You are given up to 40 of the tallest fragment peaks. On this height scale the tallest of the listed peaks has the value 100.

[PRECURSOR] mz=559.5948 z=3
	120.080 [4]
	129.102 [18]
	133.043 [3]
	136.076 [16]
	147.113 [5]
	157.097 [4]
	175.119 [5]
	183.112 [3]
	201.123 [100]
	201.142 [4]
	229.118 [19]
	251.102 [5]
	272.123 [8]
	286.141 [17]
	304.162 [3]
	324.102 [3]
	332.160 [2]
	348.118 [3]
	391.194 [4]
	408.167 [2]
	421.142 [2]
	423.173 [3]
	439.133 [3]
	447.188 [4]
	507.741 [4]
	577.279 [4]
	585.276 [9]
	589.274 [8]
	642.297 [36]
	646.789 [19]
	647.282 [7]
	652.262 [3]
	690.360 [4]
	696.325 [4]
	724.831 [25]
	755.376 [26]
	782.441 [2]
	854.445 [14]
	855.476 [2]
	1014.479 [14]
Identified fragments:
y1 +R: 175.119
y2 +E: 304.162
y3 +S: 391.194
y4 +H[Carbamidomethyl]: 585.276
y5 +G: 642.297
y6 +I: 755.376
y7 +V: 854.445
y8 +C[Carbamidomethyl]: 1014.479
y8++: 507.741
y9++ +Y: 589.274
y10++ +D: 646.789
y11++ +V: 696.325
y12++ +G: 724.831
b2 +DL: 229.118
b3 +G: 286.141
a2: 201.123
internal GV-CO: 129.102
internal GV: 157.097
internal GVD: 272.123
internal YC[Carbamidomethyl]: 324.102
internal YC[Carbamidomethyl]V: 423.173
immonium C(cam): 133.043
immonium Y: 136.076
Leading candidate: DLGVDYC[Carbamidomethyl]VIGH[Carbamidomethyl]SER (confidence 90%)
Intensity explained: 86%; Bond coverage: 12 of 13; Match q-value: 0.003; From protein: Triosephosphate isomerase (tpiA, P27876); Location: 85-98; Stretches of unproven order: D1-L2

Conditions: Species in the dataset: Escherichia coli and Bacillus subtilis subsp. subtilis 6051-HGW. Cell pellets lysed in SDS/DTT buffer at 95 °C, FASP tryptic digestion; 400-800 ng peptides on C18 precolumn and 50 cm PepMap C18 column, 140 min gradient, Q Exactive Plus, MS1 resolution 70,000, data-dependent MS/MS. Sample details: strain: ATCC 6051; material: cells; medium: Bacillus minimal medium with glucose; treatment: glucose-2-13C labeling; dose: 0% 13C2 glucose (natural abundance). The peptides come from proteins digested with trypsin. Mass spectrometer: Q Exactive Plus. Fragmentation method: HCD.